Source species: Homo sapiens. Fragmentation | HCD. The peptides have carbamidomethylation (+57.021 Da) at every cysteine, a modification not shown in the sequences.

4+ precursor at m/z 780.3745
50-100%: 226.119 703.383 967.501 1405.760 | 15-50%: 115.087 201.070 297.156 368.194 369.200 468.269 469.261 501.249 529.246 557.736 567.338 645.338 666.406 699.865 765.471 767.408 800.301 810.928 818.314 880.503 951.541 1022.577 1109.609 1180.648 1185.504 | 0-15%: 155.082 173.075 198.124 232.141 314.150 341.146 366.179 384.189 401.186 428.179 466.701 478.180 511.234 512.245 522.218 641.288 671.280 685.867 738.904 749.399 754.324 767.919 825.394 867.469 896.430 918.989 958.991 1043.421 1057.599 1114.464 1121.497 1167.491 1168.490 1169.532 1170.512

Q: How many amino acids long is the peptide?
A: Its length is 31 residues.

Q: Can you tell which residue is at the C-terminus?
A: The residue is arginine (R).

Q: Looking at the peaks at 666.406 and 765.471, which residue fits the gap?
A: Between the peaks lies a gap of 99.065, matching valine (V), for which the residue mass is 99.068.

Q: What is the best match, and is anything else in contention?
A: PADSGWM[+15.9949]PQAAPCLSGAPQASAADVVVVHGR 98%

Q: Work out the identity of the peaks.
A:
m/z 198.124: internal-PQ-CO
m/z 226.119: internal-PQ
m/z 232.141: y2
m/z 297.156: internal-PQA
m/z 368.194: internal-PQAA
m/z 369.200: y3
m/z 384.189: internal-PQAS
m/z 428.179: b5
m/z 468.269: y4
m/z 469.261: y14 3+
m/z 478.180: internal-SGWM[+15.9949]
m/z 567.338: y5
m/z 666.406: y6
m/z 703.383: y14 2+
m/z 738.904: y15 2+
m/z 765.471: y7
m/z 767.408: y16 2+
m/z 810.928: y17 2+
m/z 867.469: y18 2+
m/z 880.503: y8
m/z 951.541: y9
m/z 1022.577: y10
m/z 1109.609: y11
m/z 1180.648: y12
m/z 1405.760: y14

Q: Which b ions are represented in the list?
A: b5.

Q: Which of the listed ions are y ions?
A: y2, y3, y4, y5, y6, y7, y8, y9, y10, y11, y12, y14, y15, y16, y17 and y18.